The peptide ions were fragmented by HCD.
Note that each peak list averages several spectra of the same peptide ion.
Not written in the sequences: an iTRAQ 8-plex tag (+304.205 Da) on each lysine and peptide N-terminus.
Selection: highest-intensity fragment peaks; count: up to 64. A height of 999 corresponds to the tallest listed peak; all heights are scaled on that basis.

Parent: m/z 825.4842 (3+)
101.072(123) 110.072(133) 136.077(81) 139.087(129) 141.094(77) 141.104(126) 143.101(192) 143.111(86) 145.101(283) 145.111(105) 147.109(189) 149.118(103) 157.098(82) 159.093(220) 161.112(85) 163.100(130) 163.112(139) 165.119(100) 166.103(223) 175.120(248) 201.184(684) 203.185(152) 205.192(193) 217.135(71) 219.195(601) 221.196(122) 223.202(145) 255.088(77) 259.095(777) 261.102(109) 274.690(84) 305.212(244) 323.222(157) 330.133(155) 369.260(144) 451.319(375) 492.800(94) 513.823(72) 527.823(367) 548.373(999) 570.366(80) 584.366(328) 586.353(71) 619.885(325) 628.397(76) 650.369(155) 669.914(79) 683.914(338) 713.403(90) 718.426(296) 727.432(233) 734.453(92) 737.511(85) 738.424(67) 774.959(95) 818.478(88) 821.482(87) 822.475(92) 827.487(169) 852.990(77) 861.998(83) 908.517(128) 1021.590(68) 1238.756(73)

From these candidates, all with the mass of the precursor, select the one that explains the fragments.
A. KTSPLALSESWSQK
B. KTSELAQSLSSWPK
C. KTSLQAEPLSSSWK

B, KTSELAQSLSSWPK.

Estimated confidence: 99%
Interpreted peaks: {"y1": 451.319, "y2": 548.373, "y2^2": 274.690, "y3": 734.453, "y4": 821.482, "y5": 908.517, "y6": 1021.590, "b1": 737.511, "b1^2": 369.260, "b4^2": 527.823, "b5^2": 584.366, "b6": 1238.756, "b6^2": 619.885, "b7^2": 683.914, "b8^2": 727.432, "b10^2": 827.487, "b8-18^2": 718.426, "b9-18^2": 774.959, "b10-18^2": 818.478, "b11-18^2": 861.998, "immonium Q": 101.072, "immonium W": 159.093, "whole tag": 305.212, "y4 13C": 822.475}